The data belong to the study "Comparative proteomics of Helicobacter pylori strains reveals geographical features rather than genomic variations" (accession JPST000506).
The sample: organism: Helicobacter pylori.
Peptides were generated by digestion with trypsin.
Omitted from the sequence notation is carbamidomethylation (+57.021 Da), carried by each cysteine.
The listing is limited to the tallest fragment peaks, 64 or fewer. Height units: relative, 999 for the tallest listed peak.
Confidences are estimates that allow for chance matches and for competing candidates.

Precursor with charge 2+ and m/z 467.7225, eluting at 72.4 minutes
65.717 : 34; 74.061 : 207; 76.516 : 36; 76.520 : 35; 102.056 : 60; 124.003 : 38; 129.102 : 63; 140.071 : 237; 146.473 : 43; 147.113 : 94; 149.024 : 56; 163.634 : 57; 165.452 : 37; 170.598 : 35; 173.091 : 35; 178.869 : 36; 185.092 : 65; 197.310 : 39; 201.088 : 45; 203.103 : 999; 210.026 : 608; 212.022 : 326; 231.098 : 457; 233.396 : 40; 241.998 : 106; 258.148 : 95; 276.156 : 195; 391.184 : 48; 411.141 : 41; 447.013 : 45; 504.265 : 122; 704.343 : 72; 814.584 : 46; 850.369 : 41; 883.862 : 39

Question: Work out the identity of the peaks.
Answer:
- 74.061: a1
- 102.056: immonium E
- 129.102: y1-H2O
- 147.113: y1
- 173.091: int. EA-CO
- 201.088: int. EA
- 203.103: a2
- 231.098: b2
- 258.148: y2-H2O
- 276.156: y2
- 391.184: y3
- 504.265: y4
- 704.343: y6

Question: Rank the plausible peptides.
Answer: TEAELDEK
Estimated confidence: 99%

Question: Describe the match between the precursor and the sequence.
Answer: Theoretical m/z 467.7218; mass error +1.4 ppm.

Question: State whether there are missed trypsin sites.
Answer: There are none.